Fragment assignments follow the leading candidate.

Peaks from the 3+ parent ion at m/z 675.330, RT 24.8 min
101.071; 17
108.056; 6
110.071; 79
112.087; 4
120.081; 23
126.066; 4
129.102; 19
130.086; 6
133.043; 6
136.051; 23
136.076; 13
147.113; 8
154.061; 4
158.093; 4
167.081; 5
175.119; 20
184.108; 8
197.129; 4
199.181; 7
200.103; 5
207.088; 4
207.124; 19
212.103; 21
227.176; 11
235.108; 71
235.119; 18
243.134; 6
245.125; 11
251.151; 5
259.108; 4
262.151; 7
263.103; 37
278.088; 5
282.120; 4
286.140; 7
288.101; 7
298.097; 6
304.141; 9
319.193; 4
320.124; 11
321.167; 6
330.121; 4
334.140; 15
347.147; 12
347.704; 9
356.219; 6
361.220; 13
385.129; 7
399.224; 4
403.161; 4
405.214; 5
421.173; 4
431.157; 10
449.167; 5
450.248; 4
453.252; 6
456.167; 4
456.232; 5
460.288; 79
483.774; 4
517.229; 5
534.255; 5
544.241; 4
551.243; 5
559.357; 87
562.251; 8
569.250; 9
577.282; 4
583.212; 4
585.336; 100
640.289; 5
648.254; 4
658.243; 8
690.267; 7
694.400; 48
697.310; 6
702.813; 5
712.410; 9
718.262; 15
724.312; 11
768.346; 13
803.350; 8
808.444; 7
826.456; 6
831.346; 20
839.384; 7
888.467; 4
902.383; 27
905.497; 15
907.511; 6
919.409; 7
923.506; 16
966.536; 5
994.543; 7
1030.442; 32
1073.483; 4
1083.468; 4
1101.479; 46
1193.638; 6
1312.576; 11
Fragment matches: 175.12 = y1 | 262.15 = y2 | 361.22 = y3 | 460.29 = y4 | 559.36 = y5 | 712.41 = y6 | 826.46 = y7 | 923.51 = y8 | 994.54 = y9 | 1193.64 = y11 | 263.10 = b2 | 334.14 = b3 | 421.17 = b4 | 718.26 = b6 | 831.35 = b7 | 902.38 = b8 | 1030.44 = b9 | 1101.48 = b10 | 551.24 = b10++ | 1312.58 = b12 | 158.09 = y1-NH3 | 245.13 = y2-NH3 | 694.40 = y6-H2O | 347.70 = y6-H2O++ | 808.44 = y7-H2O | 405.21 = y7-NH3++ | 905.50 = y8-H2O | 453.25 = y8-H2O++ | 403.16 = b4-H2O | 1083.47 = b10-H2O | 724.31 = b13-H2O++ | 235.11 = a2 | 690.27 = a6 | 803.35 = a7 | 1073.48 = a10 | 184.11 = int. PN-CO | 200.10 = int. AQ | 212.10 = int. PN | 251.15 = int. HL | 298.10 = int. C(+57.02)H | 385.13 = int. SC(+57.02)H | 450.25 = int. HLAQ | 456.17 = int. ASC(+57.02)H | 101.07 = imm(Q) | 110.07 = imm(H) | 112.09 = imm(R-NH3) | 120.08 = imm(F) | 133.04 = imm(C(cam))
Candidates: {"DFASC(+57.02)HLAQAPNH(+15.99)VVVSR": "fairly high"}
Calculated monoisotopic mass: 2022.9694 Da | Bonds covered: 15 of 17 | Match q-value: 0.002 | Precursor neutral mass: 2022.968 Da | Order not fixed by the main ion series: D1-F2, C5-H6

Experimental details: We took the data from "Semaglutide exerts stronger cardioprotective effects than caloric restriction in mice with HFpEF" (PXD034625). The analysed material came from Mus musculus. Protease for the digest: trypsin. Fragmentation technique: HCD.